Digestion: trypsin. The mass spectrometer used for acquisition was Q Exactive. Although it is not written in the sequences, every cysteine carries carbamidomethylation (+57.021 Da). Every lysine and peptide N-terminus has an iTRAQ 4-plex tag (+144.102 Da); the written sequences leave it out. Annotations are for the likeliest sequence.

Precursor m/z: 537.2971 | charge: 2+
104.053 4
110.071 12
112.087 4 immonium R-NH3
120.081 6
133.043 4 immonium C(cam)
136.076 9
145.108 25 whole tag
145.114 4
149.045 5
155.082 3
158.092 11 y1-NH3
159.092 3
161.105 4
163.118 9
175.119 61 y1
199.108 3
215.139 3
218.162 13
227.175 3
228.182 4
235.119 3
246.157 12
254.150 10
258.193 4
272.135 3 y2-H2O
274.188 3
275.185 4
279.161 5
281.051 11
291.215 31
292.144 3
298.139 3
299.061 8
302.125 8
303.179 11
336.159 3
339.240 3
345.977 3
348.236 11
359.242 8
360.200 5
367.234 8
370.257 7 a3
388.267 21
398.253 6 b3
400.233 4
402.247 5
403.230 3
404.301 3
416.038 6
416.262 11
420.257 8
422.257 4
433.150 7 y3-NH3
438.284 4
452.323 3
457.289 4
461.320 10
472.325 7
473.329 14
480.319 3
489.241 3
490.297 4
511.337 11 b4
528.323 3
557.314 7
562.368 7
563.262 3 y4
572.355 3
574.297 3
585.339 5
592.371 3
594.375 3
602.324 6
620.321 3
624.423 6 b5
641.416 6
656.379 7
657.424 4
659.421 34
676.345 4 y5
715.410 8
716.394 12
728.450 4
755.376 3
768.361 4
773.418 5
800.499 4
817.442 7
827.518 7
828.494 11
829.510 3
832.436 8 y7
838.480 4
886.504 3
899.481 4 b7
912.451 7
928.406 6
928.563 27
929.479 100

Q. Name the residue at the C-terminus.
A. Residue: arginine (R).

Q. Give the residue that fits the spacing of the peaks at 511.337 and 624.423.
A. The residue matching the gap of 113.086 is leucine or isoleucine (L/I), residue mass 113.084.

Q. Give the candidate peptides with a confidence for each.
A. PGVLLCDR
Est. probability: 98%
Other contenders: nothing close

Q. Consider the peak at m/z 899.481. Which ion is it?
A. The m/z 899.481 peak is b7, meaning the first 7 residues (PGVLLCD), charge 1+.